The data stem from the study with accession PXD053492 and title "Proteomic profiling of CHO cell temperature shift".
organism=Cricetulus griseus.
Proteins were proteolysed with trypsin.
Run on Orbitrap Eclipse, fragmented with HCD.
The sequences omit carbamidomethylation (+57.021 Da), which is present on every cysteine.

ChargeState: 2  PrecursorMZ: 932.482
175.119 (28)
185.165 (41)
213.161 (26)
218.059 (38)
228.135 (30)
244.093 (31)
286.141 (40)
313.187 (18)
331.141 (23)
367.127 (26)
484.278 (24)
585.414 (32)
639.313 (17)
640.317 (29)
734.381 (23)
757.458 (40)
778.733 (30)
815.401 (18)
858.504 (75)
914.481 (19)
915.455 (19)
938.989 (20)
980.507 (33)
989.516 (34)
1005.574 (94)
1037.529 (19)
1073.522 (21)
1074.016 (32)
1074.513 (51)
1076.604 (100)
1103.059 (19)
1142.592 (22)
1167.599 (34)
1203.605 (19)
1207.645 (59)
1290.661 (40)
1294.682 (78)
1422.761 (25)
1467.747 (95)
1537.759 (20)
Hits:
#1 VLNDQSMAFTGDALLIR - 99%
Molecular formula: C81H134N22O26S | Monoisotopic mass: 1862.9560 Da | Share of listed intensity explained: 48% | Protein: Persulfide dioxygenase ETHE1, mitochondrial (Ethe1, A0A8C2LC08) | Taxon: Cricetulus griseus | Precursor neutral mass: 1862.949 Da
Annotated peaks:
175.119: y1
185.165: a2
213.161: b2
228.135: int(LN)
244.093: int(DQ)
585.414: y5
639.313: b6-H2O
757.458: y7
858.504: y8
1005.574: y9
1076.604: y10
1207.645: y11
1294.682: y12
1422.761: y13
1537.759: y14